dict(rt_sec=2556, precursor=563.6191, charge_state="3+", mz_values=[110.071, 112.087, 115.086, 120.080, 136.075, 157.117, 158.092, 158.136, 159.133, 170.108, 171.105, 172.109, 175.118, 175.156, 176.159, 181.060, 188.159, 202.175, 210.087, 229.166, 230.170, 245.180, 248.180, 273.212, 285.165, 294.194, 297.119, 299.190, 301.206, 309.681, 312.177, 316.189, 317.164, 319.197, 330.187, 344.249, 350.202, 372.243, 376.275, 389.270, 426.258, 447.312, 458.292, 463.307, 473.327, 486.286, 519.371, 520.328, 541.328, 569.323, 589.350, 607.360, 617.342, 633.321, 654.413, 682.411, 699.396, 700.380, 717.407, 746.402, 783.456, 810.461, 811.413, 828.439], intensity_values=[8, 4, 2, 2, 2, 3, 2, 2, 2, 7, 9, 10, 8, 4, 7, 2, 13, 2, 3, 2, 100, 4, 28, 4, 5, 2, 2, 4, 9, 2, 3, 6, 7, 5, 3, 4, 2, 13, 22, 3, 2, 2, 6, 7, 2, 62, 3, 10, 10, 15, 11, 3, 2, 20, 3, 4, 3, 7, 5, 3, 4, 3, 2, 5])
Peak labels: 376.275 y1 +K[TMT6plex], 463.307 y2 +S, 520.328 y3 +G, 301.206 b1 +[TMT6plex]-A, 372.243 b2 +A, 486.286 b3 +N, 633.321 b4 +M[Oxidation], 746.402 b5 +L, 589.350 y4-H3PO4, 717.407 y5-H3PO4, 569.323 b4-CH4SO, 682.411 b5-CH4SO, 810.461 b6-CH4SO, 273.212 a1, 344.249 a2, 458.292 a3, 230.170 whole tag
Sequence: [TMT6plex]-AANM[Oxidation]LQQS[Phospho]GSK[TMT6plex]
Certainty: firm, 99%
Molecular formula: C61[13C]8H120N17[15N]2O25PS
Theoretical neutral mass: 1687.8370 Da
Mass error: -0.9 ppm
Share of listed intensity explained: 58%
Bond coverage: 8 of 10
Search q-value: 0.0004
Protein match: ATP-dependent DNA helicase Q1 (RECQL, P46063)
Residues: 627-637
Taxon: Homo sapiens
Precursor neutral mass: 1687.835 Da

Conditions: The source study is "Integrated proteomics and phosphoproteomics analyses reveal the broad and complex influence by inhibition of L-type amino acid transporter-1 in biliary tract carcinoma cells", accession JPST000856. The sample material stems from Homo sapiens. Sample conditions: strain: KKU-100; material: biliary tract cancer cells; extract: IMAC phosphopeptide enrichment. Cleaved with trypsin. Acquired on Q Exactive.